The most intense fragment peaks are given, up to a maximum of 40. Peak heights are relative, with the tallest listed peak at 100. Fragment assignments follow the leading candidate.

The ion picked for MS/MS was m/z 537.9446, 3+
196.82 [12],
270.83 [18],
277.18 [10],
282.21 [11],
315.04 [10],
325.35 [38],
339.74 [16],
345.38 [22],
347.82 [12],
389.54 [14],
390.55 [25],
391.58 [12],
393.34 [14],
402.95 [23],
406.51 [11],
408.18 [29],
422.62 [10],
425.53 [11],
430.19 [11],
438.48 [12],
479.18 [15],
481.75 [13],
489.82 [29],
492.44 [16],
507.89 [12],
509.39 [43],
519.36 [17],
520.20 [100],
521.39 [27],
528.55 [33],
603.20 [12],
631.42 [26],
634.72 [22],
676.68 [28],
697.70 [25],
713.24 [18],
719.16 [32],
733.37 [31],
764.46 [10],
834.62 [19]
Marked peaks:
y8: 834.62
y13(2+): 676.68
b6: 631.42
b8(2+) +FA: 425.53
b9(2+) +E: 489.82
b14(2+): 733.37
b10-H2O(2+): 509.39
Proposed sequence: LM(+15.99)DAALFAEGLM(+15.99)GLK, strong
Chemical formula: C71H118N16O22S2 | Theoretical neutral mass: 1610.8048 Da | Precursor error: +4.4 ppm | Backbone bonds with an ion: 6 of 14 | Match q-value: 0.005 | From protein: Acetate CoA-transferase YdiF (ydiF, A0A136WE04) | Position in protein: 506-520 | Residues the ladder does not order: L1-M2, D3-L6, G10-L14

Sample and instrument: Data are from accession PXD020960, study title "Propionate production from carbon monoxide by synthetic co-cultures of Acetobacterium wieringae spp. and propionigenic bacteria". The study covers Acetobacterium wieringae and Anaerotignum neopropionicum DSM 3847. Recorded for this sample: strain: Acetobacterium wieringae strain JM + Anaerotignum neopropionicum DSM 3847; material: cell pellet; treatment: carbon monoxide with 20 mM acetate; medium: basal medium with 1 mM formate, 0.1 g/L yeast extract, 20 mM acetate, CO/N2/CO2 (50:30:20) headspace; time: day 15; extract: SDS lysate, in-gel trypsin digest; fraction: gel slice 2. The digest was prepared with trypsin. The spectra come from LTQ Orbitrap, and fragmentation was by CID. MS2 resolution: low (0.5 m/z tolerance).